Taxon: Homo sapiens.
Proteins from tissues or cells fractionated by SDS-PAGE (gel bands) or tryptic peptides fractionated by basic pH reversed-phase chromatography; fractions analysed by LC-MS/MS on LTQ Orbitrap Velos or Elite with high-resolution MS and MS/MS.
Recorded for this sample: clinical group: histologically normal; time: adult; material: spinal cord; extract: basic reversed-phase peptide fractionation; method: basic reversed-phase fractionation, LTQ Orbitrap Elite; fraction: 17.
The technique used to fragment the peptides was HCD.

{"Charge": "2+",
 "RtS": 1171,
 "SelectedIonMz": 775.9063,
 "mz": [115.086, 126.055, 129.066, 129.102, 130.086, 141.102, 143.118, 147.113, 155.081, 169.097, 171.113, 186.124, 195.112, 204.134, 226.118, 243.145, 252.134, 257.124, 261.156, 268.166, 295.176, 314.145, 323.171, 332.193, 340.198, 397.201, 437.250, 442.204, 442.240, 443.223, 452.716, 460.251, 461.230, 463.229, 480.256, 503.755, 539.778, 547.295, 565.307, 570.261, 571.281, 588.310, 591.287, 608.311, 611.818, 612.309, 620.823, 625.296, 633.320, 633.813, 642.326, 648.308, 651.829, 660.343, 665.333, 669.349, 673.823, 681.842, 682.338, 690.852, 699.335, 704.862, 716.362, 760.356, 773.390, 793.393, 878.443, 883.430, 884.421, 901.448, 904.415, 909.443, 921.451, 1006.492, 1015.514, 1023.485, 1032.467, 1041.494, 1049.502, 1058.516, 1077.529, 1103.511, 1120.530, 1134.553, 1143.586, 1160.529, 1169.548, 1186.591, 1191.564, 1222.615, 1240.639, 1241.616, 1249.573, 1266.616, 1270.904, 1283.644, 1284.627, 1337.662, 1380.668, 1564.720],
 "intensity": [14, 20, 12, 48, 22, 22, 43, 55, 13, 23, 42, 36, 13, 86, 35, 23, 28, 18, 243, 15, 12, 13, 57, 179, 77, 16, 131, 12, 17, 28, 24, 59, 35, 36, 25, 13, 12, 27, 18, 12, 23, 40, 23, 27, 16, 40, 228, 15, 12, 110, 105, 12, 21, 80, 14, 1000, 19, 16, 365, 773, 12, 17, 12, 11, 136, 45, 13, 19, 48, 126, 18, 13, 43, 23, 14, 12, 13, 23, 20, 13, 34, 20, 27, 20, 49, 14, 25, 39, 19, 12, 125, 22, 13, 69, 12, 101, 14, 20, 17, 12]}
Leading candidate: VAPPGAR[+0.9840]QGQQQAGGK - very strong
Precursor error: +1.3 ppm
Backbone bonds with an ion: 12 of 15
Protein: Heterogeneous nuclear ribonucleoprotein U (HNRNPU, Q00839)
Position in protein: 198-213
Neutral mass: 1549.798 Da
Ions assigned: 147.11 [y1 +K], 204.13 [y2 +G], 261.16 [y3 +G], 332.19 [y4 +A], 460.25 [y5 +Q], 588.31 [y6 +Q], 716.36 [y7 +Q], 773.39 [y8 +G], 901.45 [y9 +Q], 1186.59 [y12 +GAR[+0.9840]], 1283.64 [y13 +P], 642.33 [y13^2], 690.85 [y14^2 +P], 171.11 [b2 +VA], 268.17 [b3 +P], 129.10 [y1-18], 130.09 [y1-17], 186.12 [y2-18], 243.15 [y3-18], 443.22 [y5-17], 571.28 [y6-17], 699.34 [y7-17], 884.42 [y9-17], 1266.62 [y13-17], 633.81 [y13-17^2], 682.34 [y14-17^2], 665.33 [b14-18^2], 143.12 [a2], 129.07 [int GA], 141.10 [int AP-28], 155.08 [int PG], 169.10 [int AP], 195.11 [int PP], 226.12 [int PGA], 252.13 [int PPG], 257.12 [int QQ], 314.15 [int QGQ], 323.17 [int APPG], 442.20 [int QGQQ], 480.26 [int PPGAR[+0.9840]], 608.31 [int PPGAR[+0.9840]Q]